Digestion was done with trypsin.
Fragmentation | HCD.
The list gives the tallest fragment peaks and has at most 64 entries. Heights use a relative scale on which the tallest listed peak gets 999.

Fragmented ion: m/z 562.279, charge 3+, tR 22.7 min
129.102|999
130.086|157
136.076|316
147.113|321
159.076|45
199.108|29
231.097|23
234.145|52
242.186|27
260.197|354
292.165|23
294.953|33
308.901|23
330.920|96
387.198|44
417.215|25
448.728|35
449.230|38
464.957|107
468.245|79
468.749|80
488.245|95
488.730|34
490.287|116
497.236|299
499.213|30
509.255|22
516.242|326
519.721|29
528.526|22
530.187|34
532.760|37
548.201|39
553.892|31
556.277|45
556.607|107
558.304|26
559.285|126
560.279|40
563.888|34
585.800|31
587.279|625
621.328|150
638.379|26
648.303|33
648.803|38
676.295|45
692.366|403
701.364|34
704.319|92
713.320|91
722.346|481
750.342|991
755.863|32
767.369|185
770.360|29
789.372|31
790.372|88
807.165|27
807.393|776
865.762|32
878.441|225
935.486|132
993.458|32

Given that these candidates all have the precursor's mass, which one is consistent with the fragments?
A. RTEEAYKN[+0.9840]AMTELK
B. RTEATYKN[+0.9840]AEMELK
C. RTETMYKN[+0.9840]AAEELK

A
The number of matched b and y ions is 18 for A, 7 for B and 6 for C.

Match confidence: high
Identified fragments:
129.102 → y1-H2O
130.086 → y1-NH3
136.076 → imm Y
147.113 → y1
231.097 → internal-TE
242.186 → y2-H2O
260.197 → y2
292.165 → internal-YK
387.198 → b3
468.245 → y8²⁺
468.749 → y8²⁺ 13C
488.245 → a4
490.287 → y4
497.236 → b8²⁺
499.213 → b4-NH3
516.242 → b4
532.760 → b9²⁺
556.277 → prec-H2O³⁺
556.607 → prec-NH3³⁺
559.285 → a5
587.279 → b5
621.328 → y5
648.803 → b11²⁺
692.366 → y6
704.319 → b12-H2O²⁺
713.320 → b12²⁺
722.346 → a6
750.342 → b6
755.863 → y13-H2O²⁺
790.372 → y7-NH3
807.393 → y7
878.441 → b7
935.486 → y8
993.458 → b8